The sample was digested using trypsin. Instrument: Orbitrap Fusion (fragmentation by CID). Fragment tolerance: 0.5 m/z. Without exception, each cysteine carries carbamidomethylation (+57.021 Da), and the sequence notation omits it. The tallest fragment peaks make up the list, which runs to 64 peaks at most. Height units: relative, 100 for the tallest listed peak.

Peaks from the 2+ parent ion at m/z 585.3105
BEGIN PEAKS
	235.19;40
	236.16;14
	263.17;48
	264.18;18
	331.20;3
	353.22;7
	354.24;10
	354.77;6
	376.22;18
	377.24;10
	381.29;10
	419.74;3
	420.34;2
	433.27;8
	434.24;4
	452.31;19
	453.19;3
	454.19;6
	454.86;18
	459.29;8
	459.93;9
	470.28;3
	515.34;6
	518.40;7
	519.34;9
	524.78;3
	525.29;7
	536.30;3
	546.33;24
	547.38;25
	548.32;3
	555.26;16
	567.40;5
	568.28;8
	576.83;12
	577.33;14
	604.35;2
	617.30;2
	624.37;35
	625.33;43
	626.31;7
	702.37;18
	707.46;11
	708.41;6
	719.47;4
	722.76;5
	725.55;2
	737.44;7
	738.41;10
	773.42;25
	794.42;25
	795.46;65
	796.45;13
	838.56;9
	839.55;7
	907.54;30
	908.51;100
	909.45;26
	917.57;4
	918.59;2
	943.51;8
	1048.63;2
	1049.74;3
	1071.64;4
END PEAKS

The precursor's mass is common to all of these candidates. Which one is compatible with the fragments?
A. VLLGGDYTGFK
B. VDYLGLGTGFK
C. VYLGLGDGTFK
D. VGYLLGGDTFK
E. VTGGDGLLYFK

C, that is, VYLGLGDGTFK.

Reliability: confident, 99%
What each peak is:
| m/z | ion |
|---|---|
| 235.19 | a2 |
| 263.17 | b2 |
| 376.22 | b3 |
| 433.27 | b4 |
| 452.31 | y4 |
| 453.19 | y4 isotope |
| 518.40 | a5 |
| 546.33 | b5 |
| 567.40 | y5 |
| 624.37 | y6 |
| 719.47 | y7-18 |
| 737.44 | y7 |
| 794.42 | y8 |
| 907.54 | y9 |